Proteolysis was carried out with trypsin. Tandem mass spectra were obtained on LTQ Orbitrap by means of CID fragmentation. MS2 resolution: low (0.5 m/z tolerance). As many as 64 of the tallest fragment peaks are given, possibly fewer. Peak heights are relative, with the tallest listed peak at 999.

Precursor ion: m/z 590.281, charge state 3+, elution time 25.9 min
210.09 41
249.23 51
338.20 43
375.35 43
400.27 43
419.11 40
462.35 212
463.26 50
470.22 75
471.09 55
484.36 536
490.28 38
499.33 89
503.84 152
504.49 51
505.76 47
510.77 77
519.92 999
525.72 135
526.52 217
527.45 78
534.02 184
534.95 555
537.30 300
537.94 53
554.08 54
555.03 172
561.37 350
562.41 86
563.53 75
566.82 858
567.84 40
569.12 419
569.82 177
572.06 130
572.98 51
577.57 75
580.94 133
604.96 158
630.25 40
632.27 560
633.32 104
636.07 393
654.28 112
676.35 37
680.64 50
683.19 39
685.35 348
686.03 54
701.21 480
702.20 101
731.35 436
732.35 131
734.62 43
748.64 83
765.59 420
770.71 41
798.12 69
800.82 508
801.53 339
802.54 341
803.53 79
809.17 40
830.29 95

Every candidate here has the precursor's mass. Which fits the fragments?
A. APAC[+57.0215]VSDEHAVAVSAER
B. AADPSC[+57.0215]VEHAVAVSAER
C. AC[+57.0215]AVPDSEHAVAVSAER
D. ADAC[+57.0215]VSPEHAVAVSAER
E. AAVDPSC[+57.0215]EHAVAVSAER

Answer: A, APAC[+57.0215]VSDEHAVAVSAER. Matched ions (b and y): 22 for A, 16 for B, 18 for C, 17 for D and 16 for E.

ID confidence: secure, 99%
Peak annotations:
b10²⁺: 519.92
y16³⁺: 566.82
y6: 632.27
y10²⁺: 534.95
b9²⁺: 484.36
y15²⁺: 800.82
b7: 701.21
y7: 731.35
y14²⁺: 765.59
b11²⁺: 569.12
y12²⁺: 636.07
y5: 561.37
y13²⁺: 685.35
y8: 802.54
y4: 462.35
b12²⁺: 604.96
y7 M+1: 732.35
b13²⁺: 654.28
y6 M+1: 633.32
b7 M+1: 702.20
b8: 830.29
b5: 499.33
y5 M+1: 562.41
y8 M+1: 803.53
y9²⁺: 470.22
y4 M+1: 463.26
y3: 375.35
b4: 400.27